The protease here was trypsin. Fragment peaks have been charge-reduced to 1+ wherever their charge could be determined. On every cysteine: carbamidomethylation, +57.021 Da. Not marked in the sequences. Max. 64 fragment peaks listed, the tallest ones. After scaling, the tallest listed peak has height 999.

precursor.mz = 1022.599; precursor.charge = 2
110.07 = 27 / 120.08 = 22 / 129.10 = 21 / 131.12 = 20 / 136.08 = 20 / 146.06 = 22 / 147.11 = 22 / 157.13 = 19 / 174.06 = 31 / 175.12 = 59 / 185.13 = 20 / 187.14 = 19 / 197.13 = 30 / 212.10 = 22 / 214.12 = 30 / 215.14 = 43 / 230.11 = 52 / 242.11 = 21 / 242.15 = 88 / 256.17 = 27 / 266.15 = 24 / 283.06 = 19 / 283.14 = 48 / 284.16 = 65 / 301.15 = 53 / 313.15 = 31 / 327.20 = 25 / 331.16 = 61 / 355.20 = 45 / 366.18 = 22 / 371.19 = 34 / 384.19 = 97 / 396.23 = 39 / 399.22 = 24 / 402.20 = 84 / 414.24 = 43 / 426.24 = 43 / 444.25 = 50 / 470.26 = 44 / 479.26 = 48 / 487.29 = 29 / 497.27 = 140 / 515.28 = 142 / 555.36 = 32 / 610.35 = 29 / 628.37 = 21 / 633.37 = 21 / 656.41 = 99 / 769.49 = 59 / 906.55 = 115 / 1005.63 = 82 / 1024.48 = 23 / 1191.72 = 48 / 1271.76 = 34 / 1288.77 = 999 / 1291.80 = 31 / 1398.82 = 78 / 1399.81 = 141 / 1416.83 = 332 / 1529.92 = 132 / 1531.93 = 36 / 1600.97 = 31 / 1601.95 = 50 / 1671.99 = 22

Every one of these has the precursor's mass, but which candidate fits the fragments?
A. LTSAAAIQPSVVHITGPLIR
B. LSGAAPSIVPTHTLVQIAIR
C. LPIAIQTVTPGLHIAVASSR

Answer: A

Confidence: firm, 99%
Peak assignments: 175.12: y1, 555.36: y5, 656.41: y6, 769.49: y7, 906.55: y8, 1191.72: y11, 1288.77: y12, 1416.83: y13, 1529.92: y14, 1671.99: y16, 215.14: b2, 444.25: b5, 515.28: b6, 628.37: b7, 1398.82: y13-H2O, 1399.81: y13-NH3, 197.13: b2-H2O, 284.16: b3-H2O, 355.20: b4-H2O, 426.24: b5-H2O, 497.27: b6-H2O, 610.35: b7-H2O, 187.14: a2, 487.29: a6, 157.13: internal AI-CO, 185.13: internal AI, 212.10: internal SAA-H2O, 214.12: internal AAA, 230.11: internal SAA, 242.15: internal IQ, 256.17: internal AAI, 301.15: internal SAAA, 313.15: internal QPS, 327.20: internal AAAI, 331.16: internal TSAA, 633.37: internal PSVVHI, 110.07: Imm-H